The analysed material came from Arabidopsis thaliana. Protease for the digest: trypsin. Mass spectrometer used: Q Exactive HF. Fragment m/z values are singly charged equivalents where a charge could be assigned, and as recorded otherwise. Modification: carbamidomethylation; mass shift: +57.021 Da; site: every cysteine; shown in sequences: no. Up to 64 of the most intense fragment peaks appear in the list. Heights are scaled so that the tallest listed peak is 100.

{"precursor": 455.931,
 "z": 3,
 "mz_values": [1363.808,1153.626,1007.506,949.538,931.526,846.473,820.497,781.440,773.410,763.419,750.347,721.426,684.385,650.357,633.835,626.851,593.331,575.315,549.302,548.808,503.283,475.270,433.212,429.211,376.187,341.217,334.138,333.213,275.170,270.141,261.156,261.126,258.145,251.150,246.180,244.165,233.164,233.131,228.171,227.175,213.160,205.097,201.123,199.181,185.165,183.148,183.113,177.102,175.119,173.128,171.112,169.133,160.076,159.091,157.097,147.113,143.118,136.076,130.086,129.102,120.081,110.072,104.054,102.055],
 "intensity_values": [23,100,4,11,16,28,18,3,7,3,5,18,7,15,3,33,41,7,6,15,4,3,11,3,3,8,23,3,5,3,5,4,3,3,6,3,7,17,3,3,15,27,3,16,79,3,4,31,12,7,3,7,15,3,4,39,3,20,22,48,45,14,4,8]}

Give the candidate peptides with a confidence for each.
IVGFEVKPYSVK
ID confidence: confident

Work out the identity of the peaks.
{"y1": 147.113, "y2": 246.180, "y3": 333.213, "y5": 593.331, "y6": 721.426, "y7": 820.497, "y8": 949.538, "y8 2+": 475.270, "y9 2+": 548.808, "y10": 1153.626, "y11 2+": 626.851, "b2": 213.160, "y1-H2O": 129.102, "y1-NH3": 130.086, "y2-H2O": 228.171, "y5-H2O": 575.315, "y8-H2O": 931.526, "a2": 185.165, "internal-VG": 157.097, "internal-GF-CO": 177.102, "internal-GF": 205.097, "internal-PY": 261.126, "internal-GFE": 334.138, "internal-FEV": 376.187, "internal-VGFE": 433.212, "imm(E)": 102.055, "imm(F)": 120.081, "imm(Y)": 136.076}

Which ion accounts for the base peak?
m/z 1153.626 is identified as y10, representing the last 10 residues (GFEVKPYSVK), charge 1+.

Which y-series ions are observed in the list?
y1, y2, y3, y5, y6, y7, y8, y9, y10 and y11.